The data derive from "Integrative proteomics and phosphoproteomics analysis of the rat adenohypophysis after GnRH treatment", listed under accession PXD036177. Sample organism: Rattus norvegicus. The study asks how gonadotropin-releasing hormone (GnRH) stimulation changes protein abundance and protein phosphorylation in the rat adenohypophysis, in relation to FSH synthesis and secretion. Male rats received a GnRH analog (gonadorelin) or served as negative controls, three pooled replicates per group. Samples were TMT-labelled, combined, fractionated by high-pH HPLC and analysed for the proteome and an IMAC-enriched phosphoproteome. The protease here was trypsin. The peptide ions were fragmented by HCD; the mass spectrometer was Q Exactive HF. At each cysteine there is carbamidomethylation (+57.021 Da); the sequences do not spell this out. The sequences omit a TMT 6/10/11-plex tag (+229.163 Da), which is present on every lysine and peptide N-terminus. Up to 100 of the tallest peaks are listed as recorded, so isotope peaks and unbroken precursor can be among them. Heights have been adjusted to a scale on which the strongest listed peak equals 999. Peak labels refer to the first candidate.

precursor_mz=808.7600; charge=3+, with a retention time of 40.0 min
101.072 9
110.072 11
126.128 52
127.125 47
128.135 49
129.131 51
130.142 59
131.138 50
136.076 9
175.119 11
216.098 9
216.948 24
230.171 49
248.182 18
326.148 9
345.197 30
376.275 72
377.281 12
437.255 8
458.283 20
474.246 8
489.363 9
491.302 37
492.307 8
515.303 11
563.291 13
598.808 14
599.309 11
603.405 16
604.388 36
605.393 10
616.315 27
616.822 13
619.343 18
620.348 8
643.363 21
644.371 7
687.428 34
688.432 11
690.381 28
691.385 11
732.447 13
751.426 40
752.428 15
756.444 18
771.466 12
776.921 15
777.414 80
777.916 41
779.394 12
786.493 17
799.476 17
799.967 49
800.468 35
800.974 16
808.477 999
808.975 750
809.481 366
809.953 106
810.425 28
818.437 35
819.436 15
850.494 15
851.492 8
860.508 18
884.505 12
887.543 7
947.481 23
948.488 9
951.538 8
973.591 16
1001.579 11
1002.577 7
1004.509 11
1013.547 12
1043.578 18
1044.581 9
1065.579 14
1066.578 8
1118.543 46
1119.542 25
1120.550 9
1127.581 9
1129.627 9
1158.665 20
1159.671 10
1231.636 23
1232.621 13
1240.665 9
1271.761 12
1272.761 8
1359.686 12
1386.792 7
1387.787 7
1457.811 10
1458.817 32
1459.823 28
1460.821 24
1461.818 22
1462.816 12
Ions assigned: 101.072 is immonium Q | 126.128 is reporter ion | 127.125 is reporter ion | 128.135 is reporter ion | 129.131 is reporter ion | 130.142 is reporter ion | 131.138 is reporter ion | 230.171 is intact tag | 376.275 is y1 | 377.281 is y1 13C | 491.302 is y2 | 492.307 is y2 13C | 604.388 is y3 | 605.393 is y3 13C | 619.343 is b3 | 620.348 is b3 13C | 687.428 is y4-CH4SO | 688.432 is y4-CH4SO 13C | 690.381 is b4 | 691.385 is b4 13C | 751.426 is y4 | 752.428 is y4 13C | 786.493 is y5-CH4SO | 818.437 is b5 | 819.436 is b5 13C | 850.494 is y5 | 851.492 is y5 13C | 887.543 is y6-CH4SO | 947.481 is b6 | 948.488 is b6 13C | 951.538 is y6 | 1001.579 is y7-CH4SO | 1002.577 is y7-CH4SO 13C | 1004.509 is b7 | 1065.579 is y7 | 1066.578 is y7 13C | 1118.543 is b8 | 1119.542 is b8 13C | 1120.550 is b8 13C2 | 1231.636 is b9 | 1359.686 is b10
Match: FNQAQEGNIQNTVM(ox)LDK (99%)
Mods: oxidation on M14; Calculated monoisotopic mass: 2423.2521 Da; Share of listed intensity explained: 24%; Backbone bonds with an ion: 14 of 16